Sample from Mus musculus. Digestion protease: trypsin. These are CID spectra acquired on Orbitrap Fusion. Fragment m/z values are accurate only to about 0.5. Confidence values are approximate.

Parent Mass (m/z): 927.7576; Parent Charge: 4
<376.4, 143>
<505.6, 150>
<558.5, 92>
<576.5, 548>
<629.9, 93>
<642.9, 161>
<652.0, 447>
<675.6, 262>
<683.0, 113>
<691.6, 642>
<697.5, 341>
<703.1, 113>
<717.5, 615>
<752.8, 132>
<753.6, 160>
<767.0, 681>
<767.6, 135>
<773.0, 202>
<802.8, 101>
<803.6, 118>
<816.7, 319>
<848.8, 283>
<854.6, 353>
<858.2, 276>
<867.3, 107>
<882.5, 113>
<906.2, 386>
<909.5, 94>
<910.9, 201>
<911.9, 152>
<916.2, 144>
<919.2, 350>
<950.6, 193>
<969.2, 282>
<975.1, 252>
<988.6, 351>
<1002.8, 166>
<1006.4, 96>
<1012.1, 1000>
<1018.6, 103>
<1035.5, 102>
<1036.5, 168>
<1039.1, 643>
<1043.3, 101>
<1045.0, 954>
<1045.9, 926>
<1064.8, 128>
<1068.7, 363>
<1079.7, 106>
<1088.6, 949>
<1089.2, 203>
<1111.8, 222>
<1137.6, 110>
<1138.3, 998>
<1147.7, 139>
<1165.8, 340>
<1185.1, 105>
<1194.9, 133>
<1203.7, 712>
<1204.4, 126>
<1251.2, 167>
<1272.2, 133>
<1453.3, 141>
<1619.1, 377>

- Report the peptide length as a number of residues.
  The peptide is 26 residues long.

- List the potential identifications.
  1) [TMT6plex]-YNFVTPLTHMVVTK[TMT6plex]PEGQEQFQVAEK[TMT6plex] - 99%

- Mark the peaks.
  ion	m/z
y1	376.4
y2	505.6
y3-H2O	558.5
y3	576.5
b9²⁺	652.0
y4	675.6
b10²⁺	717.5
b4	753.6
b11²⁺	767.0
b16³⁺	773.0
y5	803.6
b12²⁺	816.7
y18³⁺	848.8
b5	854.6
b13-H2O²⁺	858.2
b13²⁺	867.3
y19³⁺	882.5
y6	950.6
y13²⁺	988.6
b22³⁺	1012.1
y14²⁺	1039.1
b7	1064.8
y15-H2O²⁺	1079.7
y15²⁺	1088.6
b25³⁺	1111.8
y16²⁺	1138.3
b8-H2O	1147.7
b8	1165.8
y17-H2O²⁺	1194.9
y17²⁺	1203.7
b18²⁺	1251.2
y18²⁺	1272.2
b21²⁺	1453.3
y12	1619.1

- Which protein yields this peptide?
  Inter alpha-trypsin inhibitor, heavy chain 4 (Itih4, A6X935), residues 582 to 607.

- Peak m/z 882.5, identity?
  The ion y19³⁺ gives the peak at m/z 882.5; it corresponds to the last 19 residues (THMVVTKPEGQEQFQVAEK), charge 3+.